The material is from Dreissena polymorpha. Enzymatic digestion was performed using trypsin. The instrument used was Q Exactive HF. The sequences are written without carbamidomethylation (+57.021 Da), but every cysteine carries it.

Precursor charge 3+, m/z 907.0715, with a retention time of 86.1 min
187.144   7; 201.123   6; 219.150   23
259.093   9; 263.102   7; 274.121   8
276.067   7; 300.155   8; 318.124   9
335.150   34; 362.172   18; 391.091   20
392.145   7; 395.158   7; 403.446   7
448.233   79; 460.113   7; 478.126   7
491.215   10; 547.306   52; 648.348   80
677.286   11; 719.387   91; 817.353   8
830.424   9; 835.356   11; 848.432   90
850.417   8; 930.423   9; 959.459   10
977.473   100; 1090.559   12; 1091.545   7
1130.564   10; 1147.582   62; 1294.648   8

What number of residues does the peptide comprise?
The peptide has 23 residues.

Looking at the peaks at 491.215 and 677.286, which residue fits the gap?
The distance between the peaks is 186.071, which fits the residue mass of tryptophan (W), 186.079.

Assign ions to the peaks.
[(335.150, "y2"), (448.233, "y3"), (547.306, "y4"), (648.348, "y5"), (719.387, "y6"), (848.432, "y7"), (977.473, "y8"), (1090.559, "y9"), (1147.582, "y10"), (1294.648, "y11"), (362.172, "b3"), (491.215, "b4"), (677.286, "b5"), (835.356, "b7"), (318.124, "y2-NH3"), (830.424, "y7-H2O"), (959.459, "y8-H2O"), (1130.564, "y10-NH3"), (817.353, "b7-H2O"), (219.150, "a2"), (201.123, "internal TV"), (259.093, "internal EE"), (263.102, "internal FD"), (274.121, "internal IC"), (276.067, "internal CD"), (300.155, "internal GLE"), (391.091, "internal CDD"), (392.145, "internal FDE"), (478.126, "internal CDDS")]

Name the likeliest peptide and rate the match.
VFDEWGTICDDSFGLEEATVICR (near certain)